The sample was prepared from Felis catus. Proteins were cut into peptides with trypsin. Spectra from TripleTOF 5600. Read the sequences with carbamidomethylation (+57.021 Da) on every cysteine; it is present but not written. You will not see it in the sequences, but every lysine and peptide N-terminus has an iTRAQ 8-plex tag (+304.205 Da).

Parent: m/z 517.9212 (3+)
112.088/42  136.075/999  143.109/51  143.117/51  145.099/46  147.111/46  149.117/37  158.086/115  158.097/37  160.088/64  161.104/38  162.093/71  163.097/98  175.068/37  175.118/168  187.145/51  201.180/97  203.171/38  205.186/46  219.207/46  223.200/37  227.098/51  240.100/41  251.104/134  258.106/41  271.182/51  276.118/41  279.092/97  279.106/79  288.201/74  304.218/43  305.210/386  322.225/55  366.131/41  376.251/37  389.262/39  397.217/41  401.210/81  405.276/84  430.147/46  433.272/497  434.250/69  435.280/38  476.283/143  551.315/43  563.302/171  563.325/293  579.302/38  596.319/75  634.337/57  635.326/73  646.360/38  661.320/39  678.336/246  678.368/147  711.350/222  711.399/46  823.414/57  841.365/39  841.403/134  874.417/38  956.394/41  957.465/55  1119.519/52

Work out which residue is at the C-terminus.
R = arginine.

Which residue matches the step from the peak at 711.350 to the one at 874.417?
The gap amounts to 163.067; the matching residue is tyrosine (Y) at residue mass 163.063.

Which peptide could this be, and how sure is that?
QYDYDSSTIR, probability 99%

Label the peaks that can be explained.
175.118 -> y1, 288.201 -> y2, 476.283 -> y4, 563.325 -> y5, 678.336 -> y6, 841.403 -> y7, 433.272 -> b1, 596.319 -> b2, 711.350 -> b3, 874.417 -> b4, 661.320 -> y6-17, 579.302 -> b2-17, 405.276 -> a1, 175.068 -> SS internal, 258.106 -> SST-18 internal, 276.118 -> SST internal, 112.088 -> imm. R-17, 136.075 -> imm. Y, 305.210 -> tag ion

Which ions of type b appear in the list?
b1, b2, b3 and b4.

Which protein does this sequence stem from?
Niban 1/2/3 domain-containing protein (NIBAN1, A0ABI7WMA9), residues 483 to 492.